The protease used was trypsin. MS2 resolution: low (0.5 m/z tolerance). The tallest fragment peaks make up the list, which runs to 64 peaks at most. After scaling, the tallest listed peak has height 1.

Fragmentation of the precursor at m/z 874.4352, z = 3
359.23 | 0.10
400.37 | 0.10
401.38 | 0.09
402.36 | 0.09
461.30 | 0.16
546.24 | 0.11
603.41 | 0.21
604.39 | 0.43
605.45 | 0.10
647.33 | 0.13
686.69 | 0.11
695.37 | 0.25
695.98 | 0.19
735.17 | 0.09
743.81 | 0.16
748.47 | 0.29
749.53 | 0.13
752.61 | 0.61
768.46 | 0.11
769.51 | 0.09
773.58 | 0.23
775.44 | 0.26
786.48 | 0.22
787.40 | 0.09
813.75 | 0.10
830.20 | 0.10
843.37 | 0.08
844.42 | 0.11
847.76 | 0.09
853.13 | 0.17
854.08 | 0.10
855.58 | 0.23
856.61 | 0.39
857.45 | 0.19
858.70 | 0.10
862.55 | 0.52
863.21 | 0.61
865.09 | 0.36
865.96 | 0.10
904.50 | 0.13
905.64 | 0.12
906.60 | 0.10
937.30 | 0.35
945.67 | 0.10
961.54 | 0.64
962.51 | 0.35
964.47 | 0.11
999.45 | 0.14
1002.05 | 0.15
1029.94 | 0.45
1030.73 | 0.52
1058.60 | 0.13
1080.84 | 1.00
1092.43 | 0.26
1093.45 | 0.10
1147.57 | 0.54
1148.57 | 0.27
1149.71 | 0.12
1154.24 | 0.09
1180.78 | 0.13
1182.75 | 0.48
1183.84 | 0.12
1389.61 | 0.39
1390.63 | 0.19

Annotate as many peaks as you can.
y3 +RPK	400.37
y6 +PYD	775.44
y13 2+	773.58
y14 2+ +I	830.20
y16 2+ +IT	937.30
y18 2+ +GE	1029.94
y19 2+ +T	1080.84
y20 2+ +F	1154.24
y21 2+ +G	1182.75
b8	862.55
b11 +TIA	1147.57
b5-NH3	546.24
b8-H2O	844.42
b10-H2O	1058.60
b21-H2O 2+	1180.78
b11 13C	1148.57

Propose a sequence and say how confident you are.
QEGFTGEITIATQENNLPYDRPK
Estimated probability: 0.99

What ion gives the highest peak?
m/z 1080.84 is due to y19 2+, that is, the last 19 residues (TGEITIATQENNLPYDRPK), charge 2+.

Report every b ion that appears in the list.
b8 and b11.